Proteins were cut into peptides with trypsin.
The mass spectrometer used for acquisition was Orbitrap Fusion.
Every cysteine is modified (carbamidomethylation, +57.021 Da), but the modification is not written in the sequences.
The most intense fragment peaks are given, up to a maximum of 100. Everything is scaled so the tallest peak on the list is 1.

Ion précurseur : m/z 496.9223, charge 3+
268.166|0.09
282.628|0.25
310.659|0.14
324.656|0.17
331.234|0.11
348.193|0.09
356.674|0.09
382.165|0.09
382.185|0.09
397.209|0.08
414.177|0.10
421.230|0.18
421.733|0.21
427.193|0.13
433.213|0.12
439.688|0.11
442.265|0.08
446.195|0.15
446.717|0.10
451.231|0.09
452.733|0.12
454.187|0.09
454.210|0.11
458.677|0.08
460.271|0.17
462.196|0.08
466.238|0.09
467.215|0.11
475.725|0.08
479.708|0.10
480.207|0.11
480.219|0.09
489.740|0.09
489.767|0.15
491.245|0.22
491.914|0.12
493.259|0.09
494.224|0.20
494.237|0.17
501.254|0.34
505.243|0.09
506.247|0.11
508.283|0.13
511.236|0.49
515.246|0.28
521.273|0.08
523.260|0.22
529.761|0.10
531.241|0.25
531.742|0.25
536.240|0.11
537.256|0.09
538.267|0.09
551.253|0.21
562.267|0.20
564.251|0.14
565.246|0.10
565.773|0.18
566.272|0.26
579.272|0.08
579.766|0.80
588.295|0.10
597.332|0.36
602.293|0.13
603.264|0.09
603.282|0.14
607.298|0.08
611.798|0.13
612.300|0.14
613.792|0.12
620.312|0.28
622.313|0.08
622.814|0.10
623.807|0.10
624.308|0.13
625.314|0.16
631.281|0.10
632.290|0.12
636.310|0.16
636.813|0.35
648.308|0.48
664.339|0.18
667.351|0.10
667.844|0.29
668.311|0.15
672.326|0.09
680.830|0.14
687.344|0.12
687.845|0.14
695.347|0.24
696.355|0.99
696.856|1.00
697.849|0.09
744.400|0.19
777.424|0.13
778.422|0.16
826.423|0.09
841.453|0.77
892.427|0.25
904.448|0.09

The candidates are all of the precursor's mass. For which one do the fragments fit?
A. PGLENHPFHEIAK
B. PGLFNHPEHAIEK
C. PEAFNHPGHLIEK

The answer is A, PGLENHPFHEIAK. Totals of matched b and y ions: 17 for A, 9 for B and 3 for C.

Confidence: 0.99
Matched peaks:
268.166 → b3
324.656 → b6(2+)
331.234 → y3
382.185 → int(HPF)
397.209 → b4
414.177 → int(FHE)
421.230 → y7(2+)
442.265 → y4-H2O
446.717 → b8(2+)
451.231 → int(HEIA)
460.271 → y4
491.245 → p-NH3(3+)
494.224 → b5-NH3
494.237 → int(LENH)
515.246 → b9(2+)
538.267 → y9-NH3(2+)
579.766 → b10(2+)
597.332 → y5
602.293 → y10-H2O(2+)
620.312 → a6
624.308 → int(PFHEI)
631.281 → b6-NH3
636.310 → b11(2+)
648.308 → b6
667.844 → y11(2+)
687.344 → y12-H2O(2+)
687.845 → y12-NH3(2+)
695.347 → int(PFHEIA)
696.355 → y12(2+)
696.856 → y12(2+)+i
744.400 → y6
841.453 → y7
892.427 → b8